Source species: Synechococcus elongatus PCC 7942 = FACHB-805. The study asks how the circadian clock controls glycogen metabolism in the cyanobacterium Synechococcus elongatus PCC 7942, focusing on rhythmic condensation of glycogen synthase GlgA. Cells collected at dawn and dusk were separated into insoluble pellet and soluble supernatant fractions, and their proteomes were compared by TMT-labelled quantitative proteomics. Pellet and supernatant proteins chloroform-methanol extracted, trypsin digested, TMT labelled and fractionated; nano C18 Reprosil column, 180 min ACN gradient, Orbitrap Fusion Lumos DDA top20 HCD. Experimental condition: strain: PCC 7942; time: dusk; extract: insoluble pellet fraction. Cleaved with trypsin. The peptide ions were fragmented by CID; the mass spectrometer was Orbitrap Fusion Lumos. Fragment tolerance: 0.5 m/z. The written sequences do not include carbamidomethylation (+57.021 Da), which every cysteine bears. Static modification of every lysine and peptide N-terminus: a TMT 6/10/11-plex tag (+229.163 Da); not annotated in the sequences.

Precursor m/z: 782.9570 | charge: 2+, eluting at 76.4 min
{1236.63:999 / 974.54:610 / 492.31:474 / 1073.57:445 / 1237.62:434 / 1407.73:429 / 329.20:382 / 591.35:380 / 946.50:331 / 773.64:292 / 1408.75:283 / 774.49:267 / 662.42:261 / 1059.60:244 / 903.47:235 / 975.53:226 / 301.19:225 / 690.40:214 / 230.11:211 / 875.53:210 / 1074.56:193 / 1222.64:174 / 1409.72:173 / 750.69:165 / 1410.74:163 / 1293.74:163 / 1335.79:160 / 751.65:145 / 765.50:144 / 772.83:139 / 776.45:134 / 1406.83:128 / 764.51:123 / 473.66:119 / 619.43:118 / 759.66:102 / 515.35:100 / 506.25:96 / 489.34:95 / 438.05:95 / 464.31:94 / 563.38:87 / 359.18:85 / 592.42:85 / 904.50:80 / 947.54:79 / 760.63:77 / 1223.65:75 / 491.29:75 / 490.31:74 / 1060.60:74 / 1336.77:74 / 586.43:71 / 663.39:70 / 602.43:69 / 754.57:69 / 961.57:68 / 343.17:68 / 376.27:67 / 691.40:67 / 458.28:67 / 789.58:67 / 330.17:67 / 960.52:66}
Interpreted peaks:
- y3 +APR, 343.17
- y4 +Y, 506.25
- y5 +L, 619.43
- y6 +A, 690.40
- y7 +V, 789.58
- y8 +N, 903.47
- y9 +A, 974.54
- y10 +V, 1073.57
- y11 +Y, 1236.63
- b1 +V, 329.20
- b2 +Y, 492.31
- b3 +V, 591.35
- b4 +A, 662.42
- b5 +N, 776.45
- b6 +V, 875.53
- b7 +A, 946.50
- b8 +L, 1059.60
- b9 +Y, 1222.64
- b10 +A, 1293.74
- y5-NH3, 602.43
- a1, 301.19
- a2, 464.31
- a3, 563.38
- b3 isotope, 592.42
- b4 isotope, 663.39
- y6 isotope, 691.40
- y8 isotope, 904.50
- b7 isotope, 947.54
- y9 isotope, 975.53
- b8 isotope, 1060.60
- y10 isotope, 1074.56
- b9 isotope, 1223.65
- y11 isotope, 1237.62
Proposed sequence: VYVANVALYAPR
Assignment confidence: 0.99
PTMs: only the fixed ones | Monoisotopic mass: 1563.8976 Da | Error: +1.2 ppm | Explained intensity: 64% | Bond coverage: 10 of 11 | Order taken from the database: P11-R12